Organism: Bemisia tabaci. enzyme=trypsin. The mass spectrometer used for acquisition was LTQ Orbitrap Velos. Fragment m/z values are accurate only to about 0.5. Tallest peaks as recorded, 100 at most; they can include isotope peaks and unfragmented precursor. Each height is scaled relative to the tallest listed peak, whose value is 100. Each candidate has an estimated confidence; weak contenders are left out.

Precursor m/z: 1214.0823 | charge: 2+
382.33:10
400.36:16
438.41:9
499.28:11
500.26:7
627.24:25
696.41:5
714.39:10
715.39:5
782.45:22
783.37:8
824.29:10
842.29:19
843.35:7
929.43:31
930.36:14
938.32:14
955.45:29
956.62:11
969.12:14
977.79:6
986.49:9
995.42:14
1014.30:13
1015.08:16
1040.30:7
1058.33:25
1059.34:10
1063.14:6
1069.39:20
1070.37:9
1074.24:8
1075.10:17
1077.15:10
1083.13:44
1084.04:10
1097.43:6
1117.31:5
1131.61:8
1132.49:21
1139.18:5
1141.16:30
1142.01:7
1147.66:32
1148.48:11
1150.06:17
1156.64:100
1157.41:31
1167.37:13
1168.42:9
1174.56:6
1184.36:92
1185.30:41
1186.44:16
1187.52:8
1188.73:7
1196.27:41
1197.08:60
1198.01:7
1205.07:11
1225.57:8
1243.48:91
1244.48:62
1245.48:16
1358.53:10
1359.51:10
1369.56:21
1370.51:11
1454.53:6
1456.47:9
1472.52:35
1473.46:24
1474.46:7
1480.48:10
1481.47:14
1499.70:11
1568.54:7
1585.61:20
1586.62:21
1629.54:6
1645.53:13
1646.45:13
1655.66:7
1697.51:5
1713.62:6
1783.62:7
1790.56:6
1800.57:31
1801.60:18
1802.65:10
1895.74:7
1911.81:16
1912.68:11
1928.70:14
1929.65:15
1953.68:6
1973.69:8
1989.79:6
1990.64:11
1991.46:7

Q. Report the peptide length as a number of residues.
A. The peptide has 21 residues.

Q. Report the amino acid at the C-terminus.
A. Lysine, i.e. K.

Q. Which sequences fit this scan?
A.
- DFHVQSQINDGKEFGSSIYQK: confident

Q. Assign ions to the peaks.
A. b4 499.28 | b5 627.24 | b6 714.39 | b6 13C 715.39 | y7 782.45 | y7 13C 783.37 | b7-H2O 824.29 | b7 842.29 | b7 13C 843.35 | y8 929.43 | y8 13C 930.36 | b8-NH3 938.32 | b8 955.45 | b8 13C 956.62 | b18(2+) 995.42 | y18(2+) 1014.30 | y9-H2O 1040.30 | y9 1058.33 | y9 13C 1059.34 | b9 1069.39 | b9 13C 1070.37 | b19(2+) 1077.15 | y19(2+) 1083.13 | b20(2+) 1141.16 | y20-H2O(2+) 1147.66 | y20(2+) 1156.64 | b10-NH3 1167.37 | b10-NH3 13C 1168.42 | b10 1184.36 | b10 13C 1185.30 | precursor-H2O(2+) 1205.07 | y11-H2O 1225.57 | y11 1243.48 | y11 13C 1244.48 | y12 1358.53 | y12 13C 1359.51 | b12 1369.56 | b12 13C 1370.51 | y13-H2O 1454.53 | y13 1472.52 | y13 13C 1473.46 | b13-H2O 1480.48 | b13-NH3 1481.47 | y14-NH3 1568.54 | y14 1585.61 | y14 13C 1586.62 | b14 1645.53 | b14 13C 1646.45 | y15 1713.62 | y16-NH3 1783.62 | y16 1800.57 | y16 13C 1801.60 | y17-NH3 1911.81 | y17-NH3 13C 1912.68 | y17 1928.70 | y17 13C 1929.65 | b18 1989.79